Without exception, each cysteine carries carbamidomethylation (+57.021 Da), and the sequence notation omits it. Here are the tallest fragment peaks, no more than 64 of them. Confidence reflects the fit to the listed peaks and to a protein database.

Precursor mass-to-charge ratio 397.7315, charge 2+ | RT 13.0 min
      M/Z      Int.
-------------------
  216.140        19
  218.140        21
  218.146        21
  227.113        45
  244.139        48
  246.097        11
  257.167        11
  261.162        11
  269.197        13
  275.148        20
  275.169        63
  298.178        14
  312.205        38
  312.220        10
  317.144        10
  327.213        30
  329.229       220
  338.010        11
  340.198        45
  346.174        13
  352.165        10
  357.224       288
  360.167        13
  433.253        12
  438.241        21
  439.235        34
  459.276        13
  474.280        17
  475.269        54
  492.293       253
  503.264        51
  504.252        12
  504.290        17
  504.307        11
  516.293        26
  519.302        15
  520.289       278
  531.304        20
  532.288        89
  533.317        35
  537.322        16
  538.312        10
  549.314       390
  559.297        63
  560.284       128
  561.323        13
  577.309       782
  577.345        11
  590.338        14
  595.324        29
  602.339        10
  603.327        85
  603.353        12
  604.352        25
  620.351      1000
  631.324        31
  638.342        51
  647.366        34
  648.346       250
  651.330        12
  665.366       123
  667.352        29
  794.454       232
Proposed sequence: RSLYGAK
Confidence in the match: very strong
Modified residues: none; Calculated monoisotopic mass: 793.4446 Da; Cleavages seen: 6 of 6; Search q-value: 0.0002; Precursor neutral mass: 793.448 Da; Order not shown by the fragments: none
Peak assignments:
y2+ 218.146
b2-NH3+ 227.113
b2+ 244.139
y3+ 275.169
a3+ 329.229
b3-NH3+ 340.198
b3+ 357.224
y4+ 438.241
a4+ 492.293
b4-NH3+ 503.264
b4+ 520.289
a5+ 549.314
b5-H2O+ 559.297
b5-NH3+ 560.284
b5+ 577.309
y6-H2O+ 620.351
b6-NH3+ 631.324
y6+ 638.342
b6+ 648.346
p+ 794.454

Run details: The sample under study is from Caulobacter vibrioides NA1000. Proteolysis was carried out with trypsin. Instrument of acquisition: timsTOF Pro.